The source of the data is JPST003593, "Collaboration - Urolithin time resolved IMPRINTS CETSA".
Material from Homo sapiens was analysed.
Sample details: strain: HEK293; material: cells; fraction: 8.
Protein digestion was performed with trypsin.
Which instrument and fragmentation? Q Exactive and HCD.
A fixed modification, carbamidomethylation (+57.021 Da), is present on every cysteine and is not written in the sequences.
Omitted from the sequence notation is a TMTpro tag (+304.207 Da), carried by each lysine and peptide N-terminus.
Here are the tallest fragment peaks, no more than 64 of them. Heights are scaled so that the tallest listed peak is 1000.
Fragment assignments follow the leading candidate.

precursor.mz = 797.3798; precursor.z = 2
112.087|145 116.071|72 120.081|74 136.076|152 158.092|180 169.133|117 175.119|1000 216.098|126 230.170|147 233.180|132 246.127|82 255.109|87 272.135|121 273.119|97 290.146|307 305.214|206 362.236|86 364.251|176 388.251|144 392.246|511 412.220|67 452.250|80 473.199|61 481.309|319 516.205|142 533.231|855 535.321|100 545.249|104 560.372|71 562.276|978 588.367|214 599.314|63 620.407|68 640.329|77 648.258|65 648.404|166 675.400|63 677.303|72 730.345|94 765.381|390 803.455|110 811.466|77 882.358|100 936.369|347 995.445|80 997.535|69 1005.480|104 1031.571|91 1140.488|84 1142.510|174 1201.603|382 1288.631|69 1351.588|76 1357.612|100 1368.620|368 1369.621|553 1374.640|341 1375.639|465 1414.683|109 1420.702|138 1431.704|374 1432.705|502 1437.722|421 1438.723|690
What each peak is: y1 +R = 175.119, y2 +D = 290.146, y4 +NE = 533.231, y5 +D = 648.258, y7 +YA = 882.358, y8 +L = 995.445, y9 +F = 1142.510, b1 +M(+15.99) = 452.250, b2 +F = 599.314, y1-NH3 = 158.092, y2-H2O = 272.135, y2-NH3 = 273.119, y4-NH3 = 516.205, b2-CH4SO = 535.321, b3-CH4SO = 648.404, b4-CH4SO = 811.466, b6-CH4SO = 997.535, parent-CH4SO²⁺ = 765.381, Imm-R-NH3 = 112.087, Imm-F = 120.081, Imm-Y = 136.076, tag ion = 305.214
Best candidate: M(+15.99)FLYADNEDR [99%]
Elemental formula: C63[13C]7H105N15[15N]2O23S; Monoisotopic mass: 1592.7465 Da; Error: -0.9 ppm; Intensity explained: 34%; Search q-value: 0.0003; From protein: Vacuolar protein sorting-associated protein VTA1 homolog (VTA1, Q9NP79); Residues: 97-106; Organism: Homo sapiens; Precursor neutral mass: 1592.745 Da
Likely co-fragmented peptide: SPVSQLDCLNR (2+, m/z 796.92): y4 = 562.276, b3 = 588.367, b4 = 675.400, y5 = 677.303, b5 = 803.455, y8 = 1005.480, b7 = 1031.571, y10 = 1201.603